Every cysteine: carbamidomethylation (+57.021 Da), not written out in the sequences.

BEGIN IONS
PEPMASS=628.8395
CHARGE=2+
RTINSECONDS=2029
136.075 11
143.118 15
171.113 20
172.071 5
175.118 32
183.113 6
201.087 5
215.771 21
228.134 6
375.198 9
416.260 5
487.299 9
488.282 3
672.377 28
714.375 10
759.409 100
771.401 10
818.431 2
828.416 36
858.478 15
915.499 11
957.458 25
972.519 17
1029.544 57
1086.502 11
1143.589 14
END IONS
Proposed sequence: INGGGVSGQAGALR, probability 0.99
Molecular formula: C51H89N19O18
Calculated mass: 1255.6633 Da
Bond coverage: 10 of 13
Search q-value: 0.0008
Stretches of unproven order: G8-Q9, G11-L13
Interpreted peaks: y8 (759.409), y12 (1029.544), y1 (175.118), y7 (672.377), y11 (972.519), y9 (858.478), y13 (1143.589), y10 (915.499), y5 (487.299), b2 (228.134), y4 (416.260), NG internal (172.071)

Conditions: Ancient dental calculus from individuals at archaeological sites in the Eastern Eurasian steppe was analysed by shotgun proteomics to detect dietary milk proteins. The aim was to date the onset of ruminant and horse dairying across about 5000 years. The protease used was trypsin. The mass spectrometer used for acquisition was Q Exactive.